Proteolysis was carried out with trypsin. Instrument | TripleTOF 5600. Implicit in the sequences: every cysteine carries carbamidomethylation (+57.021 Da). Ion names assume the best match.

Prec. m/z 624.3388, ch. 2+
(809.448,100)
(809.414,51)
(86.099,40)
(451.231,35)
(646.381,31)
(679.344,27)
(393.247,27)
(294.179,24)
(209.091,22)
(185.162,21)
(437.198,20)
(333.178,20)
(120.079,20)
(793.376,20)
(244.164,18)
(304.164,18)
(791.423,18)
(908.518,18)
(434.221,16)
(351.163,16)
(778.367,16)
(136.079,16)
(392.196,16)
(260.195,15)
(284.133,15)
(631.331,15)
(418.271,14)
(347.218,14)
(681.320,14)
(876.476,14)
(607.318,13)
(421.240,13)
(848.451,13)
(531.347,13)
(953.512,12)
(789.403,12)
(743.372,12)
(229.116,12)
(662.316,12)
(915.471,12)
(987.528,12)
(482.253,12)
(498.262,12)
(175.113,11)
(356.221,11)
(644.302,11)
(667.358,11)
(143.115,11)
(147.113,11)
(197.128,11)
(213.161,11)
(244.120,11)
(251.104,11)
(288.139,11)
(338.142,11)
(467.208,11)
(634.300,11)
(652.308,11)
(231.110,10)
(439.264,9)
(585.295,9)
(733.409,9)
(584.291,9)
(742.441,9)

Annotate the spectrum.
y1 +K 147.113; y2 +L 260.195; y4 +AS 418.271; y5 +L 531.347; y6 +D 646.381; y7 +Y 809.448; y8 +V 908.518; b4 439.264; y7-H2O 791.423; b2-H2O 209.091; b4-H2O 421.240; imm. L/I 86.099; imm. Y 136.079

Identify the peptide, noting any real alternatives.
EPLVYDLASLK
Conf.: very high, 99%

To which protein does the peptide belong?
E3 ubiquitin-protein ligase RNF25 (RNF25, Q96BH1), residues 203 to 213.

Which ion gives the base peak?
The m/z 809.448 peak is y7, meaning the last 7 residues (YDLASLK), charge 1+.

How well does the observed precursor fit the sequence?
The theoretical m/z is 624.3477, which gives an error of -14.3 ppm.